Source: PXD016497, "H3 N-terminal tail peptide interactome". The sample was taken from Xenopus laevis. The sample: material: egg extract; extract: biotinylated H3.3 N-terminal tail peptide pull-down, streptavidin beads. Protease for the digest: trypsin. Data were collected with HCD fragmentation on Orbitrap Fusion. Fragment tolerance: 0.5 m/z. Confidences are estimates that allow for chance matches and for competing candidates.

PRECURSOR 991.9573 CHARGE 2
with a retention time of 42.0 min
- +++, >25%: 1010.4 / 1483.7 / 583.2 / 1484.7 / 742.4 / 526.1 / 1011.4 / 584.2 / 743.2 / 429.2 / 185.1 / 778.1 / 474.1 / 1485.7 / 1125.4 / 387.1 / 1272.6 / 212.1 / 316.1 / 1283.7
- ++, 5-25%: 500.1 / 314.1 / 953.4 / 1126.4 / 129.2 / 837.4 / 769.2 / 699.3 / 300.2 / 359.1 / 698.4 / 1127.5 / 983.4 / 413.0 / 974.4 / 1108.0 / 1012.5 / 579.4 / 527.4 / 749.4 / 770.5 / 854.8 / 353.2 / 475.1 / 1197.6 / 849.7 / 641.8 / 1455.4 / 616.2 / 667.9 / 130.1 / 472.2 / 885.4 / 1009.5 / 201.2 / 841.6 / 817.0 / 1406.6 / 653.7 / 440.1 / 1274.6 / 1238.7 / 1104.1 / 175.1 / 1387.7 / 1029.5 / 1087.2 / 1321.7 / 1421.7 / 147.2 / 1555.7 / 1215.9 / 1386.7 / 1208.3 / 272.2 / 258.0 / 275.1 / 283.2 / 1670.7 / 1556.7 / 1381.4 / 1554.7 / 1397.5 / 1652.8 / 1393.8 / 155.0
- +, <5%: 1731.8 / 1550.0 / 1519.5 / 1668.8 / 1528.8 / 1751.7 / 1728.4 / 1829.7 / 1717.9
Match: LAEDAPNFDGPSADGPPGQK
Reliability: 0.99
Other contenders: none
Modifications: none | Mass error: -0.9 ppm | Matched intensity: 47% | Bonds covered: 13 of 19 | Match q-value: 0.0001 | Residues the ladder does not order: L1-A2, P11-A13, P16-G18, Q19-K20
Peak annotations: y2 = 275.1, y5 = 526.1, y6 = 583.2, y7 = 698.4, y10 = 953.4, y11 = 1010.4, y12 = 1125.4, y13 = 1272.6, y14 = 1386.7, y15 = 1483.7, y15++ = 742.4, y16++ = 778.1, b2 = 185.1, b3 = 314.1, b5 = 500.1, y2-NH3 = 258.0, b6-H2O = 579.4, a5 = 472.2, y4 or b4 = 429.2, y11 M+1 = 1011.4, y12 M+1 = 1126.4, y15 M+1 = 1484.7